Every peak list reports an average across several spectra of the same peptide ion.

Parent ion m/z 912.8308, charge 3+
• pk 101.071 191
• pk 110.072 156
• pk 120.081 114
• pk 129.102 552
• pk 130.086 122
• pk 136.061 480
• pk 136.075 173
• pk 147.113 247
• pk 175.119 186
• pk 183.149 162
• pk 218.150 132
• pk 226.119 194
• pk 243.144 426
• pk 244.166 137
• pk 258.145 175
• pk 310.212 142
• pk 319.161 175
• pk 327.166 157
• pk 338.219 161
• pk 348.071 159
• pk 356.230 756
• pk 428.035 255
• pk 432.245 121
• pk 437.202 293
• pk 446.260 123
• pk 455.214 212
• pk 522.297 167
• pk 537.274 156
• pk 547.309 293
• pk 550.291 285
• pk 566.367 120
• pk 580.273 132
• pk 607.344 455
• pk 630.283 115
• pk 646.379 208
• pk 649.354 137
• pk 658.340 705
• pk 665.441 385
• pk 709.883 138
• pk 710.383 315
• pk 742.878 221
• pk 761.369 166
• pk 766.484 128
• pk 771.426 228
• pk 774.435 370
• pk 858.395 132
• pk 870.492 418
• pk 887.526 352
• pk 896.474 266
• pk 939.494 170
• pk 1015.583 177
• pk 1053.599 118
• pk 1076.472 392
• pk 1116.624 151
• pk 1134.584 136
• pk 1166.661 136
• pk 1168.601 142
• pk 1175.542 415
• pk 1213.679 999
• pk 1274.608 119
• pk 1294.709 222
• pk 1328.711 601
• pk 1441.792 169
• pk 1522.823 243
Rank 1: NKIPLVTTGGAGGQ[Deamidated]IDPTQIQVTDLAK
Certainty: confident
Modifications: deamidation on Q14; Formula: C119H202N32O41; Bonds covered: 18 of 26; From protein: tRNA threonylcarbamoyladenosine dehydratase (tcdA, Q46927); Organism: Escherichia coli; Stretches of unproven order: N1-K2, P4-L5, T8-G13, D24-L25
Identified fragments: 101.07 [immonium Q], 129.10 [y1-H2O], 130.09 [y1-NH3], 147.11 [y1], 218.15 [y2], 226.12 [b2-NH3], 243.14 [b2], 310.21 [int PLV], 327.17 [int PTQ], 338.22 [b3-H2O], 356.23 [b3], 446.26 [y4], 455.21 [int Q[Deamidated]IDP], 547.31 [y5], 566.37 [b5], 607.34 [y11^2], 646.38 [y6], 665.44 [b6], 766.48 [b7], 774.44 [y7], 870.49 [y8-NH3], 887.53 [y8], 1015.58 [y9], 1116.62 [y10], 1166.66 [b13], 1213.68 [y11], 1328.71 [y12], 1441.79 [y13]

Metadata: Taxonomy: Escherichia coli. Fragmentation technique: HCD.